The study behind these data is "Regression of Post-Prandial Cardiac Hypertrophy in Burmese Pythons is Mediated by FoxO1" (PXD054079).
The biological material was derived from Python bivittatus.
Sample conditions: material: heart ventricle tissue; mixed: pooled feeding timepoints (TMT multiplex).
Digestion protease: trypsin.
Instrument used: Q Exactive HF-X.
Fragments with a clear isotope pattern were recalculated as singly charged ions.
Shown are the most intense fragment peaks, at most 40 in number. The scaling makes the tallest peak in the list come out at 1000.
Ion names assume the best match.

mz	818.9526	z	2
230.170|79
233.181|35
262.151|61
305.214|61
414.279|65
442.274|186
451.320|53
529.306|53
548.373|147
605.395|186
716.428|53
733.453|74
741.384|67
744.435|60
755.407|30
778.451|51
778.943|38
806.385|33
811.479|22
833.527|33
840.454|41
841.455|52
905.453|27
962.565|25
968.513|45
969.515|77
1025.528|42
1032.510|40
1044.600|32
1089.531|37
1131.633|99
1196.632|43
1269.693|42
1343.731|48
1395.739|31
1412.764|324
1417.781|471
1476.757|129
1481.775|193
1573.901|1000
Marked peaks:
305.214 intact tag
414.279 a1
442.274 b1
451.320 y1
529.306 b2
548.373 y2
605.395 y3
716.428 y4-NH3
733.453 y4
741.384 b4-CH4SO
840.454 b5-CH4SO
968.513 b6-CH4SO
1025.528 b7-CH4SO
1032.510 b6
1044.600 y7-CH4SO
1089.531 b7
1131.633 y8-CH4SO
Possible sequences:
1) [TMTpro]-HSM[Oxidation]EVQGPK[TMTpro] [almost certain]
Mods: a TMTpro tag on the N-terminus, oxidation on M3 and a TMTpro tag on K9; Molecular formula: C58[13C]14H119N15[15N]4O21S; Precursor error: +0.4 ppm; Matched intensity: 31%; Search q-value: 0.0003; Protein's organism: Python bivittatus; Precursor neutral mass: 1635.891 Da